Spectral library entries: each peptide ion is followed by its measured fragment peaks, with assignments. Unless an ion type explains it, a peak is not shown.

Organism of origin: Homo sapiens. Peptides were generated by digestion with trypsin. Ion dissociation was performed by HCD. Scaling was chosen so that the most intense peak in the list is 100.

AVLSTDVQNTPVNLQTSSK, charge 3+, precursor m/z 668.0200
Mz=973.530; relInt=100; assignment=y9
Mz=143.118; relInt=51; assignment=a2
Mz=171.113; relInt=42; assignment=b2
Mz=777.408; relInt=32; assignment=y7
Mz=487.270; relInt=29; assignment=y9++
Mz=550.283; relInt=13; assignment=y5
Mz=422.224; relInt=12; assignment=y4
Mz=284.196; relInt=12; assignment=b3
Mz=876.476; relInt=11; assignment=y8
Mz=1188.618; relInt=11; assignment=y11
Mz=1074.582; relInt=10; assignment=y10
Mz=304.114; relInt=9; assignment=internal STD
Mz=169.133; relInt=9; assignment=internal PV-CO
Mz=663.365; relInt=9; assignment=y6
Mz=1170.608; relInt=8; assignment=y11-H2O
Mz=403.182; relInt=8; assignment=internal STDV
Mz=587.304; relInt=8; assignment=b6
Mz=129.102; relInt=8; assignment=y1-H2O
Mz=537.793; relInt=7; assignment=y10++
Mz=321.176; relInt=7; assignment=y3
Mz=417.198; relInt=7; assignment=internal LSTD
Mz=201.124; relInt=6; assignment=internal LS
Mz=311.172; relInt=6; assignment=internal PVN
Mz=228.134; relInt=6; assignment=internal VQ
Mz=850.926; relInt=6; assignment=y16-H2O++
Mz=686.378; relInt=5; assignment=b7
Mz=650.337; relInt=5; assignment=y12-H2O++ isotope
Mz=649.832; relInt=5; assignment=y12-H2O++
Mz=533.258; relInt=5; assignment=y5-NH3
Mz=243.109; relInt=5; assignment=internal QN
Mz=814.425; relInt=5; assignment=b8
Mz=955.517; relInt=5; assignment=y9-H2O
Mz=147.112; relInt=5; assignment=y1
Mz=197.128; relInt=5; assignment=internal PV
Mz=907.970; relInt=4; assignment=y17-H2O++ isotope
Mz=234.145; relInt=4; assignment=y2
Mz=344.158; relInt=4; assignment=internal QNT
Mz=1029.520; relInt=4; assignment=b10
Mz=956.505; relInt=4; assignment=y9-NH3
Mz=907.469; relInt=4; assignment=y17-H2O++
Mz=1316.680; relInt=4; assignment=y12
Mz=807.406; relInt=4; assignment=y15-H2O++
Match probability: 0.99

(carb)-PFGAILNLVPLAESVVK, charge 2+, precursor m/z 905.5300
Mz=416.192; relInt=100; assignment=b4
Mz=345.155; relInt=87; assignment=b3
Mz=842.498; relInt=75; assignment=y8
Mz=941.565; relInt=39; assignment=y9
Mz=1168.686; relInt=38; assignment=y11
Mz=529.277; relInt=37; assignment=b5
Mz=1281.778; relInt=30; assignment=y12
Mz=869.480; relInt=22; assignment=b8
Mz=288.134; relInt=18; assignment=b2
Mz=1054.649; relInt=16; assignment=y10
Mz=642.361; relInt=14; assignment=b6
Mz=432.282; relInt=6; assignment=y4
Mz=141.066; relInt=6; assignment=b1
Mz=597.321; relInt=6; assignment=internal PLAESV
Mz=632.356; relInt=4; assignment=y6
Mz=411.225; relInt=4; assignment=internal PLAE
Match probability: 0.99